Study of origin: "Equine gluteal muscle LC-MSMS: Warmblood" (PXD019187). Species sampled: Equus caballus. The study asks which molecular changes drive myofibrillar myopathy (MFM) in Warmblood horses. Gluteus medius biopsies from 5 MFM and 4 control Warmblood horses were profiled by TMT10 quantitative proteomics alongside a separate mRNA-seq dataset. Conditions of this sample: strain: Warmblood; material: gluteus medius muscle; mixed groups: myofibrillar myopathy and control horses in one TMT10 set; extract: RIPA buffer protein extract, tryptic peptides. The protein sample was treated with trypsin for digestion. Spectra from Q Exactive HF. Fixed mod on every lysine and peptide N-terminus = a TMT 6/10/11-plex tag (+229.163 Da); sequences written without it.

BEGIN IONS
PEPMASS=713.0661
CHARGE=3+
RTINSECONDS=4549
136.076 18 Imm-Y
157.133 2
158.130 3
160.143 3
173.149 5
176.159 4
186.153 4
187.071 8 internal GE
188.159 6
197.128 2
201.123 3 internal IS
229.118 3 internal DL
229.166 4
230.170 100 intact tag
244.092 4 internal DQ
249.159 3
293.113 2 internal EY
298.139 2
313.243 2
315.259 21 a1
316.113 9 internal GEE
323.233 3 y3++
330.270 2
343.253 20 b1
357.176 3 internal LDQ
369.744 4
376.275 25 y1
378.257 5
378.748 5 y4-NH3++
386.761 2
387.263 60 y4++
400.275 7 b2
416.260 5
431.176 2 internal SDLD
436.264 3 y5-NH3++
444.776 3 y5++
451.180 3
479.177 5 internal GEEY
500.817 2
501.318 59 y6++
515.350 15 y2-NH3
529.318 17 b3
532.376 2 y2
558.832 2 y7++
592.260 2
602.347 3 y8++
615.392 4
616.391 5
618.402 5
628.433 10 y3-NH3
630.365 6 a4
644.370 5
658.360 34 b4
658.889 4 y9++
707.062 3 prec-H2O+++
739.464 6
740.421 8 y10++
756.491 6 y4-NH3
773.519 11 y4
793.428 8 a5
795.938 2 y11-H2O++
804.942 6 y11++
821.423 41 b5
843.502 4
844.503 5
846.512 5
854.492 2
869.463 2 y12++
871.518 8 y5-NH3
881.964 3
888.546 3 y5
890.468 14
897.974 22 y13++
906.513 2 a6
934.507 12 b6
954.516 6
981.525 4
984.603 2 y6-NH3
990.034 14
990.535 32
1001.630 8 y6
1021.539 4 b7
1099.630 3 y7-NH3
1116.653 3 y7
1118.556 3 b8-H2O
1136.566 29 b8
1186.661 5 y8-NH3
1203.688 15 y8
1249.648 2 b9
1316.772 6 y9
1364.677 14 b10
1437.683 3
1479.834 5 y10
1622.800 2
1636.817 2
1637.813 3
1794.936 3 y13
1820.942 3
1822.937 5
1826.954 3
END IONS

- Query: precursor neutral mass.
  2136.176 Da; that is (m/z − 1.00728) times 3.

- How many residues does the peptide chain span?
  Length: 14 residues.

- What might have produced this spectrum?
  {"IGEEYISDLDQLRK": 0.99}

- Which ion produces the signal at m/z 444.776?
  The signal at m/z 444.776 corresponds to y5++, namely the last 5 residues (DQLRK), charge 2+.

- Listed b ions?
  b1, b2, b3, b4, b5, b6, b7, b8, b9 and b10.

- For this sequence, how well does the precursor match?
  From the calculated m/z, 713.0684, an error of -3.2 ppm follows.

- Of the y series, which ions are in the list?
  y1, y2, y3, y4, y5, y6, y7, y8, y9, y10, y11, y12 and y13.